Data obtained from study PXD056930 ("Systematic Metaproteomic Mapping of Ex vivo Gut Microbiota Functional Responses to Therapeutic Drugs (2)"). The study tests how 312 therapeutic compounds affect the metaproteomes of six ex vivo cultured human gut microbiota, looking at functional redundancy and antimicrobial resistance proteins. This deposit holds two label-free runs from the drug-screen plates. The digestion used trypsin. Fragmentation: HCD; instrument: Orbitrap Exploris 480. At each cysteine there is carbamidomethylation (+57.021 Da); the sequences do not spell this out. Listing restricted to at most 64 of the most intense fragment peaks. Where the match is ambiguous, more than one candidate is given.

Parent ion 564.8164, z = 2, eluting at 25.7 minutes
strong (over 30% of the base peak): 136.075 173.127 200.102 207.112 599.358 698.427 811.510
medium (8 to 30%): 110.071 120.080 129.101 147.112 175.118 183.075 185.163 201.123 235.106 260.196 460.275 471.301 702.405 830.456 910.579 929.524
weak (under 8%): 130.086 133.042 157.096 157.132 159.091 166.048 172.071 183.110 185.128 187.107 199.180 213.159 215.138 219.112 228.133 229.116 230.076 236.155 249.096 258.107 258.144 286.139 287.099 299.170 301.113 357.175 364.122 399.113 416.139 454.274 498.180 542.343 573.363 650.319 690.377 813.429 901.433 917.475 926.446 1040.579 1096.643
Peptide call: AQVQEIAELK
Est. probability: 0.50
Alternative assignments: AQVQEIAEIK 0.50
Explained peaks for the first candidate:
  129.101 y1-18
  130.086 y1-17
  147.112 y1
  183.075 b2-17
  200.102 b2
  260.196 y2
  299.170 b3
  460.275 y4
  573.363 y5
  702.405 y6
  813.429 y7-17
  830.456 y7
  929.524 y8